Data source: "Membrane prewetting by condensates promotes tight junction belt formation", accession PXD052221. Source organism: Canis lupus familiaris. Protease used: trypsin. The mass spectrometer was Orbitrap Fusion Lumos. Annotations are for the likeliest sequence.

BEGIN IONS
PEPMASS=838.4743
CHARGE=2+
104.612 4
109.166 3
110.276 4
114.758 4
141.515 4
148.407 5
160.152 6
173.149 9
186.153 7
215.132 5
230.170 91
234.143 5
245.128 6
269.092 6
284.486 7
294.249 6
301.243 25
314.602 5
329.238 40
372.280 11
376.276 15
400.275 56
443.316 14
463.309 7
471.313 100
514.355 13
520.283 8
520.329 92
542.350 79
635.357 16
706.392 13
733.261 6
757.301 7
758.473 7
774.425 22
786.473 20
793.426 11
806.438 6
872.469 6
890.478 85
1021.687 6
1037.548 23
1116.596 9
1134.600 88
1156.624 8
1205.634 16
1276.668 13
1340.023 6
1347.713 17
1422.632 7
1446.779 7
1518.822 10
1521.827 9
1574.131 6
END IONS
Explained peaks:
| m/z | ion |
|---|---|
| 376.276 | y1 +K[TMT6plex] |
| 463.309 | y2 +S |
| 520.329 | y3 +G |
| 635.357 | y4 +D |
| 706.392 | y5 +A |
| 793.426 | y6 +S |
| 890.478 | y7 +P |
| 1037.548 | y8 +F |
| 1134.600 | y9 +P |
| 1205.634 | y10 +A |
| 1276.668 | y11 +A |
| 1347.713 | y12 +A |
| 329.238 | b1 +[TMT6plex]-V |
| 400.275 | b2 +A |
| 471.313 | b3 +A |
| 542.350 | b4 +A |
| 786.473 | b6 +PF |
| 1156.624 | b10 |
| 872.469 | y7-H2O |
| 1116.596 | y9-H2O |
| 301.243 | a1 |
| 372.280 | a2 |
| 443.316 | a3 |
| 514.355 | a4 |
| 758.473 | a6 |
| 245.128 | internal PF |
| 230.170 | intact tag |
Top hit: [TMT6plex]-VAAAPFPSADGSK[TMT6plex] [0.99]
Chemical formula: C70[13C]8H124N16[15N]2O22; Calculated monoisotopic mass: 1674.9347 Da; Backbone bonds with an ion: 12 of 12; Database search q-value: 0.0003; From protein: SH3 and PX domain-containing protein 2B (SH3PXD2B, A0A8C0PQ93); Position in protein: 859-871; Species: Canis lupus; Residues the ladder does not order: none